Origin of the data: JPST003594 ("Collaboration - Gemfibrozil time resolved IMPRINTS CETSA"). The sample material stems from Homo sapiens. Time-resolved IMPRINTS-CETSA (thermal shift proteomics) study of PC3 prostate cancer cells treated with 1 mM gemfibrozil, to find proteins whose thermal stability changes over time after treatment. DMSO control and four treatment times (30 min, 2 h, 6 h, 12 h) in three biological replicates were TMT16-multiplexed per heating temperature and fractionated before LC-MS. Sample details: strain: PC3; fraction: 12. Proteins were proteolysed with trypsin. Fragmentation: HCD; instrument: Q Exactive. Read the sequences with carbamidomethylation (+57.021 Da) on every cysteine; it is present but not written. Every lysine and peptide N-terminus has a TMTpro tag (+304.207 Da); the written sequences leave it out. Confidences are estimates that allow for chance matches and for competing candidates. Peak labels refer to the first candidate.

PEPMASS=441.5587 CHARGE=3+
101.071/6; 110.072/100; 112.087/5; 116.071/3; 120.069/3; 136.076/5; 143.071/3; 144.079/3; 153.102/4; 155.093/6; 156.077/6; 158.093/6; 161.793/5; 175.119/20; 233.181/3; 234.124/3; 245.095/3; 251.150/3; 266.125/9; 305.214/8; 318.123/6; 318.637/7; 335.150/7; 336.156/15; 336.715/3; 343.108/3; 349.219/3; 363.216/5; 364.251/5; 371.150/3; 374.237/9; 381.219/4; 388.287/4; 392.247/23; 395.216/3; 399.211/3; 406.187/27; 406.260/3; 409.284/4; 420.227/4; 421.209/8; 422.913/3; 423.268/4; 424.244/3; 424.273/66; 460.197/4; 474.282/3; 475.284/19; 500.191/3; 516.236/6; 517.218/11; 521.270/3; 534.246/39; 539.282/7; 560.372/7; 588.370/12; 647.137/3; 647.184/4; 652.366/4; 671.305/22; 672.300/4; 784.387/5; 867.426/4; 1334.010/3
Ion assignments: 175.119 y1 +R, 335.150 y2 +C, 406.187 y3 +A, 534.246 y4 +Q, 671.305 y5 +H, 336.156 y5²⁺, 784.387 y6 +L, 392.247 b1 +S, 539.282 b2 +M(ox), 652.366 b3 +L, 395.216 b4²⁺ +H, 158.093 y1-NH3, 318.123 y2-NH3, 516.236 y4-H2O, 517.218 y4-NH3, 867.426 y7-CH4SO, 475.284 b2-CH4SO, 521.270 b2-H2O, 588.370 b3-CH4SO, 364.251 a1, 420.227 precursor-CH4SO³⁺, 251.150 int(LH), 266.125 int(HQ), 101.071 immonium Q, 110.072 immonium H, 112.087 immonium R-NH3, 305.214 whole tag
First choice: SM(ox)LHQACR, 0.99
Elemental formula: C47[13C]7H92N16[15N]2O16S2 | Calculated mass: 1321.6556 Da | Error: -1.0 ppm | Explained intensity: 64% | Bonds covered: 7 of 7 | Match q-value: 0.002 | Protein's organism: Homo sapiens | Neutral mass: 1321.654 Da | Order not shown by the fragments: none